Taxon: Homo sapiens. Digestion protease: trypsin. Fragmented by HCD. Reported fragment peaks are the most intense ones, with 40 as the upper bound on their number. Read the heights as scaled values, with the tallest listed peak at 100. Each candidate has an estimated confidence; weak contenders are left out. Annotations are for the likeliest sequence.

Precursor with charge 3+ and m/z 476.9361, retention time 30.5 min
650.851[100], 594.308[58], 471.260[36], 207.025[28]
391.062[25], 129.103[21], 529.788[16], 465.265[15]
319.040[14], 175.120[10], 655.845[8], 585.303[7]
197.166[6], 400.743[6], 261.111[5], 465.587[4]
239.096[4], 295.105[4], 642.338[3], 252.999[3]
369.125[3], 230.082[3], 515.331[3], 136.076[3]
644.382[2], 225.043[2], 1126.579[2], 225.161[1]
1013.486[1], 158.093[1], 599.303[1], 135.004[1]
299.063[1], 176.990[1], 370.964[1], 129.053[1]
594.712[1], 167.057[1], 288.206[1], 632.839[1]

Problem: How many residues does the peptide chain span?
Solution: 11 residues in total.

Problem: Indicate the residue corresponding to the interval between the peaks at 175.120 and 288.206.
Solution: Observed 113.086, residue mass 113.084, matched to leucine or isoleucine (L/I).

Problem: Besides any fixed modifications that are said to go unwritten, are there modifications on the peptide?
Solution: Negative.

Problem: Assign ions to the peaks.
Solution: 175.120 y1 +R, 288.206 y2 +L, 515.331 y4 +NL, 644.382 y5 +E, 400.743 y6 2+ +R, 465.265 y7 2+ +E, 529.788 y8 2+ +E, 594.308 y9 2+ +E, 650.851 y10 2+ +L, 158.093 y1-NH3, 585.303 y9-H2O 2+, 642.338 y10-NH3 2+, 225.161 b2-NH3, 471.260 parent-NH3 3+

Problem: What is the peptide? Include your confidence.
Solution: KLEEERENLLR - 99%